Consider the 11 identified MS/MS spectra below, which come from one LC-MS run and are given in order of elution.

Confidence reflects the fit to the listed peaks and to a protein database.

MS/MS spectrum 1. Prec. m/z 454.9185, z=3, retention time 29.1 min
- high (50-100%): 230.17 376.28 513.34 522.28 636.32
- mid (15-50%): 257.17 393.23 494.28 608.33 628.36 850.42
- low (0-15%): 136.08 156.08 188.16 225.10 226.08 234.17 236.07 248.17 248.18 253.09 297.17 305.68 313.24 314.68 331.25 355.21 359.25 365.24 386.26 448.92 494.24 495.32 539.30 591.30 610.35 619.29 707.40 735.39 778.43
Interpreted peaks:
  376.28 y1
  513.34 y2
  257.17 y2++
  628.36 y3
  314.68 y3++
  393.23 b1
  522.28 b2
  636.32 b3
  735.39 b4
  850.42 b5
  494.24 b6++
  359.25 y1-NH3
  495.32 y2-H2O
  610.35 y3-H2O
  305.68 y3-H2O++
  355.21 y4-H2O++
  619.29 b3-NH3
  365.24 a1
  494.28 a2
  608.33 a3
  707.40 a4
  448.92 p-H2O+++
  225.10 internal DH-CO
  253.09 internal DH
  136.08 imm(Y)
  230.17 whole tag
Matches:
#1 [TMT6plex]-YENVDHK[TMT6plex] (0.99)
Modifications: a TMT 6/10/11-plex tag on the N-terminus and a TMT 6/10/11-plex tag on K7 | Elemental formula: C55[13C]8H97N13[15N]2O18 | From protein: Failed axon connections (fax, Q95RI5)

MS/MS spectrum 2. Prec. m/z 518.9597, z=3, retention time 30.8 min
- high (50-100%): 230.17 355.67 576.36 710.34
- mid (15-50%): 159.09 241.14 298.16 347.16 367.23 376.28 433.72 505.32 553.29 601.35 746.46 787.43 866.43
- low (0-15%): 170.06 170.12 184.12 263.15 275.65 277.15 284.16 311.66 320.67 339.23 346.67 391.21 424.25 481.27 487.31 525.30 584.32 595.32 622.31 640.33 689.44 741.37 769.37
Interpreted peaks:
  376.28 y1
  505.32 y2
  576.36 y3
  689.44 y4
  746.46 y5
  367.23 b1
  184.12 b1++
  481.27 b2
  241.14 b2++
  595.32 b3
  298.16 b3++
  710.34 b4
  355.67 b4++
  866.43 b6
  433.72 b6++
  487.31 y2-H2O
  346.67 b4-H2O++
  347.16 b4-NH3++
  339.23 a1
  230.17 whole tag
Matches:
#1 [TMT6plex]-HNNDVGLAEK[TMT6plex] (0.99)
Modifications: a TMT 6/10/11-plex tag on the N-terminus and a TMT 6/10/11-plex tag on K10 | Elemental formula: C61[13C]8H113N17[15N]2O21 | From protein: Elongation factor Ts, mitochondrial (mEFTs, Q9VJC7)

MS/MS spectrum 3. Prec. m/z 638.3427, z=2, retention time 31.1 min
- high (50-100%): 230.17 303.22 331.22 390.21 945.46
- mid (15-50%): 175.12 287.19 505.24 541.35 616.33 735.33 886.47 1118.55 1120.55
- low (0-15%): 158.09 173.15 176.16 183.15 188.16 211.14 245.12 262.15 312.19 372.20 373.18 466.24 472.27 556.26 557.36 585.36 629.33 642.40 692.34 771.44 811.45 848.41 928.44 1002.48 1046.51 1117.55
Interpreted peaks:
  175.12 y1
  262.15 y2
  390.21 y3
  505.24 y4
  735.33 y6
  848.41 y7
  945.46 y8
  331.22 b1
  541.35 b3
  642.40 b4
  771.44 b5
  886.47 b6
  158.09 y1-NH3
  245.12 y2-NH3
  372.20 y3-H2O
  373.18 y3-NH3
  928.44 y8-NH3
  303.22 a1
  629.33 p-H2O++
  183.15 internal PL-CO
  211.14 internal PL
  312.19 internal PLT
  556.26 internal PLTED
  230.17 whole tag
Matches:
#1 [TMT6plex]-TPLTEDQSR (0.99)
Modifications: a TMT 6/10/11-plex tag on the N-terminus | Elemental formula: C50[13C]4H91N14[15N]O20 | From protein: IA-2 protein tyrosine phosphatase, isoform C (IA-2, Q9VPV8)

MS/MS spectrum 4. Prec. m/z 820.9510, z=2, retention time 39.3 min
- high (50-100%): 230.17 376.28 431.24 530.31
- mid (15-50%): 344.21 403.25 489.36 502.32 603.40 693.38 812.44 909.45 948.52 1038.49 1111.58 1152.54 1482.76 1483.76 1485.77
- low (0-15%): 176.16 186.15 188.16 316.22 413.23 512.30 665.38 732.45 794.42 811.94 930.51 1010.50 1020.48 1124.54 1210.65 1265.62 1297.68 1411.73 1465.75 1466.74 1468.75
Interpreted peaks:
  376.28 y1
  489.36 y2
  603.40 y3
  732.45 y4
  948.52 y6
  1111.58 y7
  1210.65 y8
  1297.68 y9
  344.21 b1
  431.24 b2
  530.31 b3
  693.38 b4
  909.45 b6
  1038.49 b7
  1152.54 b8
  1265.62 b9
  930.51 y6-H2O
  413.23 b2-H2O
  512.30 b3-H2O
  1020.48 b7-H2O
  316.22 a1
  403.25 a2
  502.32 a3
  665.38 a4
  1010.50 a7
  1124.54 a8
  811.94 p-H2O++
  812.44 p-NH3++
  230.17 whole tag
Matches:
#1 [TMT6plex]-NSVYESENIK[TMT6plex] (0.99)
Modifications: a TMT 6/10/11-plex tag on the N-terminus and a TMT 6/10/11-plex tag on K10 | Elemental formula: C66[13C]8H119N15[15N]2O24 | From protein: IP11925p (CT33083, Q9VBT8)

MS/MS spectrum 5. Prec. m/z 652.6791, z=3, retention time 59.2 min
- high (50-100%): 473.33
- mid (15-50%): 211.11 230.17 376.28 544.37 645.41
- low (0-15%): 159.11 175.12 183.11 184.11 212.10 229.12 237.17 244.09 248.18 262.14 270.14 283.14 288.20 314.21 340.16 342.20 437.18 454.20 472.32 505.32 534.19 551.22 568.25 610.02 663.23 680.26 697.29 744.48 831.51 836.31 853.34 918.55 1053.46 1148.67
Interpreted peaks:
  376.28 y1
  473.33 y2
  237.17 y2++
  544.37 y3
  645.41 y4
  744.48 y5
  831.51 y6
  918.55 y7
  229.12 b2
  342.20 b3
  211.11 b2-H2O
  314.21 a3
  184.11 internal PN-CO
  212.10 internal PN
  244.09 internal NE
  270.14 internal TAP
  283.14 internal PNA
  340.16 internal PNAG
  454.20 internal PNAGN
  568.25 internal PNAGNN
  230.17 whole tag
Matches:
#1 [Acetyl]-SVLPNAGNNESSVTAPK[TMT6plex] (0.99)
Modifications: acetylation on the N-terminus and a TMT 6/10/11-plex tag on K17 | Elemental formula: C80[13C]4H139N22[15N]O30 | From protein: Mitochondrial import inner membrane translocase subunit Tim22 (Tim22, Q8IN78)

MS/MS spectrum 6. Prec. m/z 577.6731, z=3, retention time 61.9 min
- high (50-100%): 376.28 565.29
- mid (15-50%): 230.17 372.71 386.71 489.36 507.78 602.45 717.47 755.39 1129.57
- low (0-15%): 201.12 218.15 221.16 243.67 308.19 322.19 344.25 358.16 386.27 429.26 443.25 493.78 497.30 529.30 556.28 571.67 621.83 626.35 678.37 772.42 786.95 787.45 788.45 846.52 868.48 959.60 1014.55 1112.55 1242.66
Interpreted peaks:
  376.28 y1
  489.36 y2
  602.45 y3
  717.47 y4
  846.52 y5
  959.60 y6
  386.27 b1
  322.19 b3++
  772.42 b4
  386.71 b4++
  443.25 b5++
  1014.55 b6
  507.78 b6++
  1129.57 b7
  565.29 b7++
  1242.66 b8
  621.83 b8++
  678.37 b9++
  497.30 b2-NH3
  626.35 b3-NH3
  755.39 b4-NH3
  868.48 b5-NH3
  1112.55 b7-NH3
  556.28 b7-H2O++
  571.67 p-H2O+++
  358.16 internal LED
  230.17 whole tag
Matches:
#1 [TMT6plex]-RQEELEDLIK[TMT6plex] (0.99)
Modifications: a TMT 6/10/11-plex tag on the N-terminus and a TMT 6/10/11-plex tag on K10 | Elemental formula: C70[13C]8H133N17[15N]2O24 | From protein: Paramyosin, short form (Prm, P35416)

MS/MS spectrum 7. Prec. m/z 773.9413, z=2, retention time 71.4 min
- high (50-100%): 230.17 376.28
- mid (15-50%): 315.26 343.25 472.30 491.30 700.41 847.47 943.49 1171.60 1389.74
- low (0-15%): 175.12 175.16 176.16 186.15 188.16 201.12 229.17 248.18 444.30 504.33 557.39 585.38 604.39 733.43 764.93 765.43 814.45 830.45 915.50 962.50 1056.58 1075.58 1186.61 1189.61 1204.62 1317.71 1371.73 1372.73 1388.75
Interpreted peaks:
  376.28 y1
  491.30 y2
  604.39 y3
  733.43 y4
  847.47 y5
  962.50 y6
  1075.58 y7
  1204.62 y8
  343.25 b1
  472.30 b2
  585.38 b3
  700.41 b4
  814.45 b5
  943.49 b6
  1056.58 b7
  1171.60 b8
  830.45 y5-NH3
  1186.61 y8-H2O
  315.26 a1
  444.30 a2
  557.39 a3
  915.50 a6
  764.93 p-H2O++
  765.43 p-NH3++
  230.17 whole tag
Matches:
#1 [TMT6plex]-IELDNELDK[TMT6plex] (0.99)
Modifications: a TMT 6/10/11-plex tag on the N-terminus and a TMT 6/10/11-plex tag on K9 | Elemental formula: C62[13C]8H117N13[15N]2O23 | From protein: Paramyosin, short form (Prm, P35416)

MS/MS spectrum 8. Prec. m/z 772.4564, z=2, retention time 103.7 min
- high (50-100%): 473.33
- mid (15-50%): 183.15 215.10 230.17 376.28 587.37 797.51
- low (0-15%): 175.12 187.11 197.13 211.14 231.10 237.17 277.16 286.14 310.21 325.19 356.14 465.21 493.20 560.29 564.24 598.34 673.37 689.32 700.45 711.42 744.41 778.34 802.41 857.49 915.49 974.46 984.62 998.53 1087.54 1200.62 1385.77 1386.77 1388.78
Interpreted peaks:
  175.12 y1
  984.62 y10
  560.29 b4
  673.37 b5
  744.41 b6
  857.49 b7
  230.17 whole tag
Matches:
#1 [TMT6plex]-GASDLAITLLGGAR (0.90)
Modifications: a TMT 6/10/11-plex tag on the N-terminus | Elemental formula: C64[13C]4H119N18[15N]O21 | From protein: Enhancer of mRNA-decapping protein 3 (Edc3, Q9VVI2)

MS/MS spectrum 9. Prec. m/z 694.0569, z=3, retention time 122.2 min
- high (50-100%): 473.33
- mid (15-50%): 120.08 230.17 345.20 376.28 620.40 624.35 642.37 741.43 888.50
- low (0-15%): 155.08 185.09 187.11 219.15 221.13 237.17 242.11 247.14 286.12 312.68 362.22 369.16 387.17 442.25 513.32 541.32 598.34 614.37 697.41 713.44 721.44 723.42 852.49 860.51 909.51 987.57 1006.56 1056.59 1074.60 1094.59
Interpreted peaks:
  376.28 y1
  473.33 y2
  237.17 y2++
  620.40 y3
  721.44 y4
  852.49 y5
  909.51 y6
  1006.56 y7
  345.20 b1
  442.25 b2
  541.32 b3
  642.37 b4
  741.43 b5
  888.50 b6
  987.57 b7
  1074.60 b8
  624.35 b4-H2O
  723.42 b5-H2O
  1056.59 b8-H2O
  513.32 a3
  614.37 a4
  713.44 a5
  860.51 a6
  155.08 internal PG
  185.09 internal SP
  187.11 internal VS
  219.15 internal VF-CO
  242.11 internal SPG
  247.14 internal VF
  286.12 internal PGM
  387.17 internal PGMT
  120.08 imm(F)
  230.17 whole tag
Matches:
#1 [TMT6plex]-DPVTVFVSPGMTFPK[TMT6plex] (0.99)
Modifications: a TMT 6/10/11-plex tag on the N-terminus and a TMT 6/10/11-plex tag on K15 | Elemental formula: C92[13C]8H156N18[15N]2O25S

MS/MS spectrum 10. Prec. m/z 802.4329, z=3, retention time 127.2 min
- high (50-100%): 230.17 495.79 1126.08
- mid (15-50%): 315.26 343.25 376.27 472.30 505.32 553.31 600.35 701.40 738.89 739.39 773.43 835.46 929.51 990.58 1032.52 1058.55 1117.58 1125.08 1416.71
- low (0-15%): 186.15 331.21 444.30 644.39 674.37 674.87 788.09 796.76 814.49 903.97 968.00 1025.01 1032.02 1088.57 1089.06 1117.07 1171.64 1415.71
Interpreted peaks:
  376.27 y1
  505.32 y2
  331.21 y3++
  990.58 y6
  495.79 y6++
  553.31 y7++
  674.37 y9++
  738.89 y10++
  1032.02 y15++
  343.25 b1
  472.30 b2
  600.35 b3
  701.40 b4
  814.49 b5
  929.51 b6
  1058.55 b7
  1171.64 b8
  1415.71 b10
  644.39 y3-NH3
  773.43 y4-NH3
  1088.57 y7-NH3
  315.26 a1
  444.30 a2
  796.76 p-NH3+++
  230.17 whole tag
  674.87 y9++ isotope
  739.39 y10++ isotope
  1032.52 y15++ isotope
  1416.71 b10 isotope
Matches:
#1 [TMT6plex]-LEQTLDELEDSLEREK[TMT6plex] (0.99)
Modifications: a TMT 6/10/11-plex tag on the N-terminus and a TMT 6/10/11-plex tag on K16 | Elemental formula: C97[13C]8H175N23[15N]2O38

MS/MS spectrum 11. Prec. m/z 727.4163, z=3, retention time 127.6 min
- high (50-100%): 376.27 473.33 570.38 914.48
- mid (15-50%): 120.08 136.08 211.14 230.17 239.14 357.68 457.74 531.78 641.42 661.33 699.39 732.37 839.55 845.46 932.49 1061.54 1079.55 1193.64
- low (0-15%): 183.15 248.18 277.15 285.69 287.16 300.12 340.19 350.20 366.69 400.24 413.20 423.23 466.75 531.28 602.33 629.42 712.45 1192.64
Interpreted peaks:
  376.27 y1
  473.33 y2
  570.38 y3
  285.69 y3++
  641.42 y4
  712.45 y5
  661.33 b4
  732.37 b5
  845.46 b6
  932.49 b7
  1079.55 b8
  1192.64 b9
  914.48 b7-H2O
  1061.54 b8-H2O
  277.15 internal IY
  120.08 imm(F)
  136.08 imm(Y)
  230.17 whole tag
  1193.64 b9 isotope
Matches:
#1 [TMT6plex]-SDQTALSFIYLAAPPK[TMT6plex] (0.99)
Modifications: a TMT 6/10/11-plex tag on the N-terminus and a TMT 6/10/11-plex tag on K16 | Elemental formula: C96[13C]8H164N20[15N]2O28 | From protein: Solute carrier family 12 member 9 (Dmel\CG10413, Q9VJ75)

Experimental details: The analysed material came from Drosophila melanogaster. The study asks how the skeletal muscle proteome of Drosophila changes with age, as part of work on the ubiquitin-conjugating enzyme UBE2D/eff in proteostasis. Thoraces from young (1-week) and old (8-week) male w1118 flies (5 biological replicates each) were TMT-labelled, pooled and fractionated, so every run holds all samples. Experimental condition: run type: fraction series; strain: w1118; material: thorax (skeletal muscle), male; mixed conditions: age 1 week and 8 weeks; fraction: 7. Peptides were produced with trypsin as the protease. Instrument = Orbitrap Fusion; fragmentation = HCD.